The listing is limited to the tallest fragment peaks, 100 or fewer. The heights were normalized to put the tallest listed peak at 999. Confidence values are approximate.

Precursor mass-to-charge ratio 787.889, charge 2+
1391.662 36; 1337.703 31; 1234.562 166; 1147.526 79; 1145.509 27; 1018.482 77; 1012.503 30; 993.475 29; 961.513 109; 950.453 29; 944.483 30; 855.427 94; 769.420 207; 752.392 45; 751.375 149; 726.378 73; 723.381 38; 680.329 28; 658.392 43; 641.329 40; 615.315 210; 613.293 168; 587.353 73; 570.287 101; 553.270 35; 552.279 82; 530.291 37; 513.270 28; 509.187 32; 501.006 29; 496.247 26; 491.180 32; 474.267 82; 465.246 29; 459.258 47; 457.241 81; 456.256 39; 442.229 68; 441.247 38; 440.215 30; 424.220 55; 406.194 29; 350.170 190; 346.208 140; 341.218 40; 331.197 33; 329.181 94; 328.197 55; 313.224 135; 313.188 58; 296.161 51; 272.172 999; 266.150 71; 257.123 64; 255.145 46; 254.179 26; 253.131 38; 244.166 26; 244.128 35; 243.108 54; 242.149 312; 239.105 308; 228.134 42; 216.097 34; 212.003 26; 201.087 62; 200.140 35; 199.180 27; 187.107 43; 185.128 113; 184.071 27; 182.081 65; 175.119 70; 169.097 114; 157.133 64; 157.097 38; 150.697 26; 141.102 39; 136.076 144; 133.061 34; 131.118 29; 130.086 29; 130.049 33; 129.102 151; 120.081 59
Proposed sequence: LAGVSEYELPEDPR
ID confidence: 0.99
Runners-up: -
Matched intensity: 40%
Bond coverage: 10 of 13
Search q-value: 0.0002
From protein: Fibroblast growth factor receptor 1 (FGFR1, P11362)
Neutral mass: 1573.763 Da
Interpreted peaks:
mz,ion
175.119,y1+
272.172,y2+
613.293,y5+
726.378,y6+
855.427,y7+
1018.482,y8+
1147.526,y9+
1234.562,y10+
185.128,b2+
242.149,b3+
341.218,b4+
255.145,y2-NH3+
157.133,a2+
313.224,a4+
228.134,int. AGV
244.128,int. GVS
406.194,int. YEL
509.187,int. SEYE
136.076,immonium Y

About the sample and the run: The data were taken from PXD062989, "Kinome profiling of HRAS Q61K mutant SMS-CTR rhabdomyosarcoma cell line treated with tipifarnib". This one is from Homo sapiens. The sample was digested using trypsin. Instrument used: Q Exactive HF. Fragmentation used: HCD.